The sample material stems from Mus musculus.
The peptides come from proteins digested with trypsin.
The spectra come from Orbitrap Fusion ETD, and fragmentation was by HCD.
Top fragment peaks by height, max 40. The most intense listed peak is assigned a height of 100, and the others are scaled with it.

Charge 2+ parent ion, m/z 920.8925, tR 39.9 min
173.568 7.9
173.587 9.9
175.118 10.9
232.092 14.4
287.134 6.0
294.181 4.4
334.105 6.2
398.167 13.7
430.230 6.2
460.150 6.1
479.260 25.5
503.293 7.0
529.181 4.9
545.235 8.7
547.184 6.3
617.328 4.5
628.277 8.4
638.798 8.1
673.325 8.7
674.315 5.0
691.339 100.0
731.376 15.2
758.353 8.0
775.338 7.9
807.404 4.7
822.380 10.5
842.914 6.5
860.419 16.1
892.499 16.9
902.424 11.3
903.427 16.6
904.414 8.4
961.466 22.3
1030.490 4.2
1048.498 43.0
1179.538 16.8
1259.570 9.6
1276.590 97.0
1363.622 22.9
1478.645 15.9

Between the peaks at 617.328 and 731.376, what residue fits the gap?
Difference 114.048, in line with asparagine (N) (residue mass 114.043).

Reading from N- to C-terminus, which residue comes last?
It is arginine (R).

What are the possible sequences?
SGSMDSPMSTENNSQLR
Probability correct: 99%

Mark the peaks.
y1 at 175.118, y4 at 503.293, y5 at 617.328, y6 at 731.376, y7 at 860.419, y8 at 961.466, y9 at 1048.498, y10 at 1179.538, y11 at 1276.590, y11²⁺ at 638.798, y12 at 1363.622, y13 at 1478.645, b3 at 232.092, y9-H2O at 1030.490, y11-NH3 at 1259.570, b5-H2O at 460.150, b6-H2O at 547.184, SMD internal at 334.105

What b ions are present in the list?
b3.

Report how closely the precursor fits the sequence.
m/z (calc) = 920.8936; error = -1.2 ppm.